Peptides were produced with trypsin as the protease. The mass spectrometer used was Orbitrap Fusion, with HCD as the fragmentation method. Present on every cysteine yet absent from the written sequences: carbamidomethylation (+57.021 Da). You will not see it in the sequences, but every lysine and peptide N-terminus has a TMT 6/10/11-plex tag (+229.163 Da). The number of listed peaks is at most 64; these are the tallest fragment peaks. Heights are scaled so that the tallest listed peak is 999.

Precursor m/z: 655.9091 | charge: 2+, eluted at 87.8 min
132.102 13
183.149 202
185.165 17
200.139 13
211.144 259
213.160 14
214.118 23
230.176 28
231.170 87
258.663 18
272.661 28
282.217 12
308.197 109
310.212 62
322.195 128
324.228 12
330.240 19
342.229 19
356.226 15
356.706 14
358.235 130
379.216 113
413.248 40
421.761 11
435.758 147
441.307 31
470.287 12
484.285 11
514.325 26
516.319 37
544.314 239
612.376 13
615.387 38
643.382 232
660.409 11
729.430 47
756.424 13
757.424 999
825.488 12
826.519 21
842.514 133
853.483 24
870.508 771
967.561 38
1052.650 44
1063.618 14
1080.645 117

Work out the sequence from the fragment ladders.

The neutral mass is 1309.804 Da for the 2+ precursor at m/z 655.9091.

Reading the y ions from the C-terminus, with water plus a proton (19.018) as the start:
y1 132.102: +113.084 = L/I
y2 231.170: +99.068 = V
y4 441.307: +210.137 = a gap that fits L/I + P (order open)
End of the y ladder to MH+: 869.50 = unidentified residues

b series | from N-terminus | start H+ (1.007):
b1 358.235: +357.228 = Q with the terminal +229.16
b2 544.314: +186.079 = W
b3 643.382: +99.068 = V
b4 757.424: +114.042 = N
b5 870.508: +113.084 = L/I
b6 967.561: +97.053 = P
b7 1080.645: +113.084 = L/I
MH+ minus water minus the last b ion: 212.16 = a gap that fits L/I + V (order open)

Matched to QWVNLPLVL, 1309.796 Da calc. These steps cannot tell L from I.

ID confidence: 99%
Annotation:
ion	m/z
b4	757.424
b5	870.508
internal LP	211.144
b2	544.314
b3	643.382
internal LP-CO	183.149
a5	842.514
b1	358.235
b7	1080.645
y2	231.170
internal PLV	310.212
a4	729.430
a7	1052.650
a3	615.387
b6	967.561
a2	516.319
y4	441.307
b5-NH3	853.483
internal VN	214.118
a1	330.240
b7-NH3	1063.618
y2-H2O	213.160
y1	132.102
internal LPL	324.228